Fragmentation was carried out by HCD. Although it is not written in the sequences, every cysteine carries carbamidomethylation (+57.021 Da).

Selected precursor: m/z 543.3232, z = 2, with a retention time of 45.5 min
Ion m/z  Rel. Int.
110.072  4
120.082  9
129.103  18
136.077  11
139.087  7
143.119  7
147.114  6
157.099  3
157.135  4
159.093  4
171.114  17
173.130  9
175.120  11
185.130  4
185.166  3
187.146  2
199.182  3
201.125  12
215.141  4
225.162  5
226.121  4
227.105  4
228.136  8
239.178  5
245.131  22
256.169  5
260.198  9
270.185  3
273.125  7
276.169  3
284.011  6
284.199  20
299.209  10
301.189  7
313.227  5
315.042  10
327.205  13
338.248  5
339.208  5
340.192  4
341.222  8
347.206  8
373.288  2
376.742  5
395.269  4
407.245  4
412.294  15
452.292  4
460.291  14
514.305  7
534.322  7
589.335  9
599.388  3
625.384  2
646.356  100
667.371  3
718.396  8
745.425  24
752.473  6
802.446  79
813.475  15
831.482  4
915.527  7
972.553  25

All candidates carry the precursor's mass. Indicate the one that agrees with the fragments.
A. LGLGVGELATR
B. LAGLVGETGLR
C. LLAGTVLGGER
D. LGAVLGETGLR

A

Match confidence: firm, 99%
Matched peaks:
129.103: int(GV-CO)
143.119: a2
157.099: int(GV)
157.135: int(LA-CO)
171.114: b2
175.120: y1
185.130: int(LA)
228.136: int(GLG)
270.185: int(LGV)
276.169: y2
284.199: b3
313.227: a4
327.205: int(GLGV)
341.222: b4
347.206: y3
460.291: y4
534.322: p-H2O^2
589.335: y5
646.356: y6
745.425: y7
802.446: y8
915.527: y9
972.553: y10